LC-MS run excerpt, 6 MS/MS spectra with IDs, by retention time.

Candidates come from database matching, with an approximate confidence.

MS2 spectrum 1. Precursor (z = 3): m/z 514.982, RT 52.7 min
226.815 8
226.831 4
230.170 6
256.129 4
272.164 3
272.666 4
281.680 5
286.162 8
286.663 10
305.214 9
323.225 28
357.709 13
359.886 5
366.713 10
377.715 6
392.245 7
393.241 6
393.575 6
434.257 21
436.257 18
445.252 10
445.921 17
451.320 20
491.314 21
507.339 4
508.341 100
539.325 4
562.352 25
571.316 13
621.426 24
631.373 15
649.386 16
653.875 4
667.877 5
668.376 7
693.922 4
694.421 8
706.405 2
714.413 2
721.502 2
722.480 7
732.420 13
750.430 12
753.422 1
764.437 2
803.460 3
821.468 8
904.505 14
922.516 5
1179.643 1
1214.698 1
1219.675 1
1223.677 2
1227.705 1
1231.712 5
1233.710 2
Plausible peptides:
1. [TMTpro]-SVASTATLGK[TMTpro], 99%
Monoisotopic mass: 1541.9274 Da | From protein: Uncharacterized protein (Bd2530, Q6MK80) | Protein positions: 125-134 | Order not fixed by the main ion series: none
Fragment matches:
- 305.214: intact tag
- 392.245: b1
- 451.320: y1
- 491.314: b2
- 508.341: y2
- 562.352: b3
- 621.426: y3
- 631.373: b4-H2O
- 649.386: b4
- 722.480: y4
- 732.420: b5-H2O
- 750.430: b5
- 803.460: b6-H2O
- 821.468: b6
- 904.505: b7-H2O
- 922.516: b7

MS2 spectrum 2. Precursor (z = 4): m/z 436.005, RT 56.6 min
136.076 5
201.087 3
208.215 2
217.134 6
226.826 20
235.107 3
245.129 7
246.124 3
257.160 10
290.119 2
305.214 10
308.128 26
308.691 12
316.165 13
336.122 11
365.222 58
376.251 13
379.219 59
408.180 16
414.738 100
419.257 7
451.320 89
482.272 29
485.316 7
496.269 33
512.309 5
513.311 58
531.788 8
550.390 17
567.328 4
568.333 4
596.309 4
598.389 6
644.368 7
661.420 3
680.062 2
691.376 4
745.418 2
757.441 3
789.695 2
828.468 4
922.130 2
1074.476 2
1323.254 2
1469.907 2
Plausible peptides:
1. [TMTpro]-AHPFAYAEVK[TMTpro], 99%
Monoisotopic mass: 1739.9856 Da | From protein: Acyl-coenzyme A dehydrogenase (Bd2174, Q6ML47) | Protein positions: 525-534 | Order not fixed by the main ion series: P3-F4
Fragment matches:
- 136.076: imm. Y
- 201.087: internal AE
- 217.134: internal PF-CO
- 235.107: internal AY
- 245.129: internal PF
- 257.160: b2++
- 305.214: intact tag
- 316.165: internal PFA
- 376.251: b1
- 379.219: b4++
- 414.738: b5++
- 451.320: y1
- 485.316: a2
- 496.269: b6++
- 513.311: b2
- 531.788: b7++
- 550.390: y2
- 596.309: b8++
- 661.420: y3-H2O
- 828.468: b5

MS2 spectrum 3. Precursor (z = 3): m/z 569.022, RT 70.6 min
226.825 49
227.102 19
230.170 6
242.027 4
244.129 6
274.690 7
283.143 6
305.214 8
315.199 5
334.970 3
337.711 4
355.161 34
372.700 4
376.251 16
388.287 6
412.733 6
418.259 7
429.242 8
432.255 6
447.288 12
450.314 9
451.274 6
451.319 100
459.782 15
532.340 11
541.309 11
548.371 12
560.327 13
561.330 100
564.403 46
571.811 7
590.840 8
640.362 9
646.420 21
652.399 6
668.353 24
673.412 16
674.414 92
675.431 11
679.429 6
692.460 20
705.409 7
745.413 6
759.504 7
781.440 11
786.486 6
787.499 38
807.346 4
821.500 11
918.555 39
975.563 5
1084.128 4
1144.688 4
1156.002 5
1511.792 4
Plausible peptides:
1. [TMTpro]-AANLLPEQIK[TMTpro], 99%
Monoisotopic mass: 1704.0431 Da | From protein: Uncharacterized protein (Bd1584, Q6MMP2) | Protein positions: 118-127 | Order not fixed by the main ion series: none
Fragment matches:
- 227.102: internal PE
- 305.214: intact tag
- 355.161: internal PEQ
- 376.251: b1
- 447.288: b2
- 451.319: y1
- 459.782: y5++
- 561.330: b3
- 564.403: y2
- 646.420: a4
- 674.414: b4
- 675.431: y3-NH3
- 692.460: y3
- 759.504: a5
- 787.499: b5
- 821.500: y4
- 918.555: y5

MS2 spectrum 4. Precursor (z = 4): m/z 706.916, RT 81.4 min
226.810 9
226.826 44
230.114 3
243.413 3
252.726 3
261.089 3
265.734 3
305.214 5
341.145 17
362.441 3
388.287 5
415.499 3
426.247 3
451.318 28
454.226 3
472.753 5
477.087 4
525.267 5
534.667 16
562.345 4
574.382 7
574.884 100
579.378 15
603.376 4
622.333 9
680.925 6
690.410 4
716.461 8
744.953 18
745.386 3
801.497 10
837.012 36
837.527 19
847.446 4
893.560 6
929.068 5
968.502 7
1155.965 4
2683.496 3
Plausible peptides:
1. [TMTpro]-QGLLK[TMTpro]PDQLALAMEEQK[TMTpro], 99%
Monoisotopic mass: 2823.6350 Da | From protein: Type IV pilus biogenesis protein PilB (pilB, Q6MMW4) | Protein positions: 13-29 | Order not fixed by the main ion series: Q1-L3, P6-D7, M13-E15
Fragment matches:
- 261.089: internal ME
- 305.214: intact tag
- 341.145: internal PDQ
- 451.318: y1
- 454.226: internal PDQL
- 525.267: internal PDQLA
- 562.345: y2-NH3
- 574.884: b5++
- 579.378: y2
- 603.376: b3
- 680.925: b7++
- 690.410: y3-H2O
- 716.461: b4
- 744.953: b8++
- 801.497: b9++
- 837.012: b10++
- 893.560: b11++
- 929.068: b12++
- 968.502: y5

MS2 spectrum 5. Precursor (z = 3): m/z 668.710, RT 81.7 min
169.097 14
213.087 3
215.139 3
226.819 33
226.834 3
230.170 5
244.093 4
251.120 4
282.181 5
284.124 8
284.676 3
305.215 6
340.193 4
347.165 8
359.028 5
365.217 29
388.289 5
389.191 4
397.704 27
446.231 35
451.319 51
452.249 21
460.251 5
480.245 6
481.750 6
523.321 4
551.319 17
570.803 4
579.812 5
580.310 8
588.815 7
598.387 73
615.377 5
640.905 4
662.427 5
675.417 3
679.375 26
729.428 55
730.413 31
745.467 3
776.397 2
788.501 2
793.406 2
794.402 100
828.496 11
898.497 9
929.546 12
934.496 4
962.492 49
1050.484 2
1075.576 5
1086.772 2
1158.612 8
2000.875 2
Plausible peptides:
1. [TMTpro]-M[Oxidation]VQDPAITVMFK[TMTpro], 99%
Monoisotopic mass: 2003.1081 Da | From protein: Isoleucine--tRNA ligase (ileS, Q6MKX0) | Protein positions: 208-219 | Order not fixed by the main ion series: P5-A6
Fragment matches:
- 169.097: internal PA
- 213.087: internal DP
- 215.139: internal IT
- 244.093: internal QD
- 282.181: internal PAI
- 284.124: internal DPA
- 305.215: intact tag
- 365.217: y3++
- 451.319: y1
- 452.249: b1
- 523.321: a2
- 551.319: b2
- 598.387: y2
- 615.377: b3-CH4SO
- 679.375: b3
- 729.428: y3
- 776.397: b4-H2O
- 794.402: b4
- 828.496: y4
- 898.497: b6-CH4SO
- 929.546: y5
- 934.496: a6
- 962.492: b6
- 1075.576: b7
- 1158.612: b8-H2O

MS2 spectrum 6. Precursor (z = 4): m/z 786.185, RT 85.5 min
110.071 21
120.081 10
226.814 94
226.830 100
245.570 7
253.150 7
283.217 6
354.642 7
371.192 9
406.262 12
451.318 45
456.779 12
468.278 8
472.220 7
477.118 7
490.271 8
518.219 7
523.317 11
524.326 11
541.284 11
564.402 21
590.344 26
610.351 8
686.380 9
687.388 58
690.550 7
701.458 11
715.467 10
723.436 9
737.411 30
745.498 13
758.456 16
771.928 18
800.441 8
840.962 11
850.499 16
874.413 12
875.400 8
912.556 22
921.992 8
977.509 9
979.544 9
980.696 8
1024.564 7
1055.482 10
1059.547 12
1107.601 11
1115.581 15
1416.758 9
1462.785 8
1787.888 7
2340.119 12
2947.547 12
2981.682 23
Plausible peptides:
1. [TMTpro]-DGIFLEQLELHPEQYLPNHLK[TMTpro], 99%
Monoisotopic mass: 3140.7156 Da | From protein: Fumarate hydratase class I (fumB, Q6ML67) | Protein positions: 401-421 | Order not fixed by the main ion series: D1-I3, L8-L10, P12-Q14, Y15-L16, P17-N18
Fragment matches:
- 110.071: imm. H
- 120.081: imm. F
- 371.192: internal LEQ
- 451.318: y1
- 456.779: y5++
- 518.219: internal PEQY
- 564.402: y2
- 590.344: b3
- 701.458: y3
- 737.411: b4
- 771.928: y10++
- 800.441: b11++
- 850.499: b5
- 912.556: y5
- 977.509: b14++
- 979.544: b6
- 1107.601: b7
- 1115.581: b16++
- 1462.785: b10

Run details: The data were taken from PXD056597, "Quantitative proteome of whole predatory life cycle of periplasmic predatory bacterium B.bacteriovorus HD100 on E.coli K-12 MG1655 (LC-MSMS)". The sample analysed here came from Bdellovibrio bacteriovorus HD100. enzyme=trypsin. The measurements were made on Orbitrap Fusion Lumos.